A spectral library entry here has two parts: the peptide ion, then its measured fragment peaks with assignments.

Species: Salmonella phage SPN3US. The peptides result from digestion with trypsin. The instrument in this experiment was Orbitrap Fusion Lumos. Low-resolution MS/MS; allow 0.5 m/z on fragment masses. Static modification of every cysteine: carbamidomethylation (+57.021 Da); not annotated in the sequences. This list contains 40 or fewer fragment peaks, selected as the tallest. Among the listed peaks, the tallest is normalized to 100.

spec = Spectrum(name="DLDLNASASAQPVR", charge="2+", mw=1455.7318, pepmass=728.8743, peaks={129.2: 18, 136.1: 16, 147.2: 17, 175.1: (35, "y1"), 183.1: 30, 186.1: 17, 187.2: 16, 195.1: 18, 201.1: (100, "a2"), 202.2: 16, 228.1: 22, 229.1: (73, "b2"), 326.3: 18, 343.2: 20, 344.1: (94, "b3"), 345.2: 32, 354.3: 20, 369.1: 22, 370.2: 15, 371.2: (61, "y3"), 372.3: 24, 484.3: 18, 499.2: (16, "y4"), 550.7: 45, 570.3: (21, "y5"), 629.9: 20, 642.3: (16, "b6"), 657.3: (21, "y6"), 658.2: 37, 665.2: 52, 711.5: 27, 712.5: 18, 720.4: 26, 815.4: (51, "y8"), 816.4: 87, 886.3: (38, "y9"), 887.4: (45, "b9"), 890.5: 59, 1000.5: (37, "y10"), 1001.5: 71})
Probability: 99%

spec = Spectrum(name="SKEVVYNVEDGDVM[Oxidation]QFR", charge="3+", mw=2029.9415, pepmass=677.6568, peaks={129.1: 100, 130.1: 25, 136.1: (62, "imm(Y)"), 147.2: 34, 157.1: (24, "y1-H2O"), 169.1: 29, 175.1: (56, "y1"), 186.1: 39, 201.2: 33, 229.1: 37, 240.2: 30, 257.1: 22, 272.1: (39, "b5++"), 278.2: 29, 377.1: 25, 411.3: 24, 416.2: (23, "a4"), 444.3: (26, "b4"), 450.2: (29, "y3"), 485.3: 27, 533.3: 28, 543.3: (34, "b5"), 597.2: (44, "y4"), 598.2: (23, "y4 M+1"), 614.3: 23, 632.3: 41, 660.4: 26, 668.7: (29, "b12++"), 669.4: 34, 696.2: (24, "y5"), 706.3: (27, "b6"), 804.4: 37, 820.4: (23, "b7"), 868.3: (30, "y7"), 919.4: (59, "b8"), 920.4: (39, "b8 M+1"), 928.6: 25, 951.4: 32, 983.4: (25, "y8"), 1048.3: (25, "b9")})
Probability: 99%